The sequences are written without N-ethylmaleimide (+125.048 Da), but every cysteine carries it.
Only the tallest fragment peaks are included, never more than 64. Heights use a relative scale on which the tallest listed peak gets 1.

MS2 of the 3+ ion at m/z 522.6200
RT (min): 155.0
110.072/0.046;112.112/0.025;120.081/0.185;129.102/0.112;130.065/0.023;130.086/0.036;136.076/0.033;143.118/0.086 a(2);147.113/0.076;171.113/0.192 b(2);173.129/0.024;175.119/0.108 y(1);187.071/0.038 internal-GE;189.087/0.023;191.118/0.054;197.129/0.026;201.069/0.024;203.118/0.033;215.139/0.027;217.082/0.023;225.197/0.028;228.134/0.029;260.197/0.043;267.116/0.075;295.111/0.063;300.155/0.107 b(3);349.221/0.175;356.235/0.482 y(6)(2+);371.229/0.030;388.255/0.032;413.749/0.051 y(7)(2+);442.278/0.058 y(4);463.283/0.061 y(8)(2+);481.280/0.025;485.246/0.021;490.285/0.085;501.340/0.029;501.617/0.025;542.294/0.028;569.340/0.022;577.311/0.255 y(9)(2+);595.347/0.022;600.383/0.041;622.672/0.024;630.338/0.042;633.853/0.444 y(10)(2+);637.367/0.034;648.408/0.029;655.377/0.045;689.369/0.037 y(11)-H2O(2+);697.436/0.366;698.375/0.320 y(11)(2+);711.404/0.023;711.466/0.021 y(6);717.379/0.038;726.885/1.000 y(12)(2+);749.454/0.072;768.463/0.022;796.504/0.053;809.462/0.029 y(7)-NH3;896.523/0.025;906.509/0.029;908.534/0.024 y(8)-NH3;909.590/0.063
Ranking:
1. LGELCVDLRPAVR: 99%
Modifications: only the fixed ones; Elemental formula: C68H116N20O20S; Calculated monoisotopic mass: 1564.8395 Da; Bonds covered: 9 of 12; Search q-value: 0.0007; From protein: Protein MON2 homolog (mon2, Q9VLT1); Protein positions: 998-1010; Organism: Drosophila melanogaster; Measured neutral mass: 1564.838 Da; Order not shown by the fragments: L8-R9, P10-V12
Looks chimeric with: LGGINSILVPSIRPK (3+, m/z 521.99): y(1) 147.11, b(3) 228.13, b(6) 542.29, y(5) 600.38, b(7) 655.38, y(6) 697.44, b(8) 768.46, y(7) 796.50, y(8) 909.59

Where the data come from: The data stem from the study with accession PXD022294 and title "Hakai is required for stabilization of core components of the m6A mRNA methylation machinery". In terms of species, the sample is from Drosophila melanogaster. Experimental condition: strain: S2R+; material: cells; genotype: control knockdown (lacZ dsRNA). Cleaved with trypsin. Instrument: Q Exactive Plus; fragmentation: HCD.